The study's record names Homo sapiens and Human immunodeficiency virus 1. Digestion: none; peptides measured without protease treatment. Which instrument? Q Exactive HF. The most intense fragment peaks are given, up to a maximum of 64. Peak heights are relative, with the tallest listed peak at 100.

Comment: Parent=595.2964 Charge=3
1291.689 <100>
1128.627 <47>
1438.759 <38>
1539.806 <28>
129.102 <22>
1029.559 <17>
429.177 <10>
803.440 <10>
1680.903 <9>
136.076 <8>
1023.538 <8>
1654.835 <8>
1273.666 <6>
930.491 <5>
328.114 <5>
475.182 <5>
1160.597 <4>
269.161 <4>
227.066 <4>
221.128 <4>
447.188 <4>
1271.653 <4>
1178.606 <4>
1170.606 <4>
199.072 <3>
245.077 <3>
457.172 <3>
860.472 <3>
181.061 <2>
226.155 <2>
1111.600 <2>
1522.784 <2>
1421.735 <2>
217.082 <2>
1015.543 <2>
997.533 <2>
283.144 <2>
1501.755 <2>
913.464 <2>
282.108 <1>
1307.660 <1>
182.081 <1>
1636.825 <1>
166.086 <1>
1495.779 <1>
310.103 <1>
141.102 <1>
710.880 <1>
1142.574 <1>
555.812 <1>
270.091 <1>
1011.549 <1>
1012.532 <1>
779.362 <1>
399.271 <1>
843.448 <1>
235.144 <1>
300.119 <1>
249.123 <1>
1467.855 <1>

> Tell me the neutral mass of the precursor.
The neutral mass is 1782.867 Da, from (m/z − 1.00728) × 3.

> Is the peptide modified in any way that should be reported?
No, nothing to report.

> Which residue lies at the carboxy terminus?
Leucine or isoleucine (L/I)

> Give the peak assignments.
1291.69 = y10+, 1128.63 = y9+, 1438.76 = y11+, 1539.81 = y12+, 1029.56 = y8+, 136.08 = imm(Y), 1654.84 = y13+, 930.49 = y7+, 328.11 = b3-H2O+, 475.18 = b4-H2O+, 269.16 = y2+, 227.07 = b2-H2O+, 221.13 = internal TF-CO, 245.08 = b2+, 1111.60 = y9-NH3+, 1522.78 = y12-NH3+, 1421.74 = y11-NH3+, 217.08 = a2+, 913.46 = y7-NH3+, 1636.83 = y13-H2O+, 710.88 = y11-H2O++, 555.81 = y9-H2O++, 1011.55 = y8-H2O+, 1012.53 = y8-NH3+, 249.12 = internal TF

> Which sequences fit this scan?
1) EDTFYVVSFRRDHL [99%]

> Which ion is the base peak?
The ion at m/z 1291.689 is y10+, corresponding to the last 10 residues (YVVSFRRDHL), charge 1+.